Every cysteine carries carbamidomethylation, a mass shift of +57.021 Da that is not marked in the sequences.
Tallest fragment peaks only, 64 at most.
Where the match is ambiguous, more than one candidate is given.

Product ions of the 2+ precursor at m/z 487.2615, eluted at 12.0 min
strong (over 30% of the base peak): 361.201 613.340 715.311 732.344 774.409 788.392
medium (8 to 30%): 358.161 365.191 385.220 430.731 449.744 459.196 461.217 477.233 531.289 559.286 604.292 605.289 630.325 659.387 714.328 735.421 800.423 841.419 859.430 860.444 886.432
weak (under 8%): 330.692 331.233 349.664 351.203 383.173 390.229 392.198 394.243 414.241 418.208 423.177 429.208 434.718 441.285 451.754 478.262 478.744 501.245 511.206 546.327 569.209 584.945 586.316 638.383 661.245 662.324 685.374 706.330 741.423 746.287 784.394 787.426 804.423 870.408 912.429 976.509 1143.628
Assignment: LKQQDWR (secure)
Elemental formula: C43H68N14O12
Monoisotopic mass: 972.5141 Da
Error: -5.8 ppm
Matched intensity: 43%
Backbone bonds with an ion: 4 of 6
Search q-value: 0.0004
Precursor neutral mass: 972.508 Da
Identified fragments:
732.34,y5
715.31,y5-NH3
613.34,b5
361.20,y2
860.44,y6
430.73,y6^2
358.16,y5-NH3^2
714.33,y5-H2O
385.22,internal-KQQ
459.20,y3-NH3
604.29,y4
478.74,prec-NH3^2
478.26,prec-H2O^2

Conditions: Sample organism: Flavobacterium johnsoniae. Protease used: trypsin. Which instrument? timsTOF Pro.